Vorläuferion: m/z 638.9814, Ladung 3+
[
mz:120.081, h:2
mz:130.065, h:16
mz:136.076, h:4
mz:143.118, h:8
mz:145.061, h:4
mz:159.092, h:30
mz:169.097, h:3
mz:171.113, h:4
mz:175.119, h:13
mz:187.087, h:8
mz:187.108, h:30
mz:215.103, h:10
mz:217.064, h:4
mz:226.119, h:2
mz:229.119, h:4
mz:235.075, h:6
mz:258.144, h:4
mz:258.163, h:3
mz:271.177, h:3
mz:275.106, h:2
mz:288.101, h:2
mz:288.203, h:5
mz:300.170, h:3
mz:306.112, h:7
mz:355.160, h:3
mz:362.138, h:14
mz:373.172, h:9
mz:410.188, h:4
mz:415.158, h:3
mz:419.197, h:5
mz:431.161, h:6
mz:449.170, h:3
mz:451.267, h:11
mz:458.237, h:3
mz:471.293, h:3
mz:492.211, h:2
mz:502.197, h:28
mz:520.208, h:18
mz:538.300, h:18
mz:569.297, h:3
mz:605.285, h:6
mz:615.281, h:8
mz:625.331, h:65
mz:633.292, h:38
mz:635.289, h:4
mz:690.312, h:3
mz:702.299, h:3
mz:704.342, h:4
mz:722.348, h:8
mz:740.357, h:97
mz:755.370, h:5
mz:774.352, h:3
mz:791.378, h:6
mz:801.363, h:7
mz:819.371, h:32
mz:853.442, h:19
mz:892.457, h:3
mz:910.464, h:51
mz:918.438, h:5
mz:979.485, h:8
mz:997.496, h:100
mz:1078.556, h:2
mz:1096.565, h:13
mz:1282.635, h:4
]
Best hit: DVM[Oxidation]SALWVSGLDSSYLR (prob. 99%)
Chemical formula: C84H131N21O28S
Theoretical neutral mass: 1913.9193 Da
Mass error: +1.6 ppm
Bond coverage: 15 of 16
Order taken from the database: D1-V2
Annotation: 175.119 (y1), 288.203 (y2), 451.267 (y3), 538.300 (y4), 625.331 (y5), 740.357 (y6), 853.442 (y7), 910.464 (y8), 997.496 (y9), 1096.565 (y10), 1282.635 (y11), 215.103 (b2), 362.138 (b3), 449.170 (b4), 520.208 (b5), 633.292 (b6), 819.371 (b7), 918.438 (b8), 271.177 (y2-NH3), 722.348 (y6-H2O), 892.457 (y8-H2O), 979.485 (y9-H2O), 1078.556 (y10-H2O), 431.161 (b4-H2O), 502.197 (b5-H2O), 569.297 (b6-CH4SO), 615.281 (b6-H2O), 755.370 (b7-CH4SO), 801.363 (b7-H2O), 187.108 (a2), 492.211 (a5), 791.378 (a7), 143.118 (GL-CO internal), 145.061 (SG internal), 171.113 (GL internal), 217.064 (M[Oxidation]S-H2O internal), 229.119 (LD internal), 235.075 (M[Oxidation]S internal), 258.144 (SGL internal), 288.101 (M[Oxidation]SA-H2O internal), 300.170 (LW internal), 306.112 (M[Oxidation]SA internal), 373.172 (SGLD internal), 419.197 (M[Oxidation]SAL internal), 458.237 (SALW internal), 136.076 (Imm-Y), 159.092 (Imm-W)

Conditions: The sample derives from Homo sapiens. Digestion protease: trypsin. Fragmented by HCD.